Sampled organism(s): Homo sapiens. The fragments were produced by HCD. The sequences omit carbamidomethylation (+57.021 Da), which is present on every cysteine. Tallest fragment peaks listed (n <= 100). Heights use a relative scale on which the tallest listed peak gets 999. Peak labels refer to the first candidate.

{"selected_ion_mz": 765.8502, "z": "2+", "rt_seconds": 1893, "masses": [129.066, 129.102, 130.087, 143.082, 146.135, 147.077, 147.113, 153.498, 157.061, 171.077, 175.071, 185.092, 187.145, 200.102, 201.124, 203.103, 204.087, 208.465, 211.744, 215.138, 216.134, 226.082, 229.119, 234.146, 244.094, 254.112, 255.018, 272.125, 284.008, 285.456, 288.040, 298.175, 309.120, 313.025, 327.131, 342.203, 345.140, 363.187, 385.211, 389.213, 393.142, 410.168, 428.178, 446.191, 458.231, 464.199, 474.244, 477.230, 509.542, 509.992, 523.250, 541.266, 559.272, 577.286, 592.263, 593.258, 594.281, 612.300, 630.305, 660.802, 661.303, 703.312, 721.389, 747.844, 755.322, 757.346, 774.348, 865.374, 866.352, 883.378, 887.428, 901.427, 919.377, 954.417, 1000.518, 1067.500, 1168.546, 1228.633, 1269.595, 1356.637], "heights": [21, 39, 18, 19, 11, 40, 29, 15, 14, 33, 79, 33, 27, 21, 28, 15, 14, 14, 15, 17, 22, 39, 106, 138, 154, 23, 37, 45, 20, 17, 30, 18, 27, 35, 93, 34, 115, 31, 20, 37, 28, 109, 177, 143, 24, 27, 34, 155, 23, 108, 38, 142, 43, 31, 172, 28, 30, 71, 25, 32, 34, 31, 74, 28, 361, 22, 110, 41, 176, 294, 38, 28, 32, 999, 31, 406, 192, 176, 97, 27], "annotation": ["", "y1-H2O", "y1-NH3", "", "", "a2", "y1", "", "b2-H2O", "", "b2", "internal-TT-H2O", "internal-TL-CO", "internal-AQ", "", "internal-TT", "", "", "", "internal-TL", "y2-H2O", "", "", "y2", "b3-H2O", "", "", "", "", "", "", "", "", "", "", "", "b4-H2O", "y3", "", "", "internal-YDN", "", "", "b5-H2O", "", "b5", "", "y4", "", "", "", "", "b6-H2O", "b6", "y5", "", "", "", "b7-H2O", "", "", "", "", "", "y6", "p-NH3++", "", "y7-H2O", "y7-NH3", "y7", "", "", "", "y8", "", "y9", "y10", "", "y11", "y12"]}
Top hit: SSSTTLAQYDNESK
Probability correct: 0.99
Formula: C62H99N17O28
Share of listed intensity explained: 65%
Bond coverage: 12 of 13
From protein: Cytoplasmic tyrosine-protein kinase BMX (BMX, P51813)
Taxon: Homo sapiens
Neutral mass: 1529.686 Da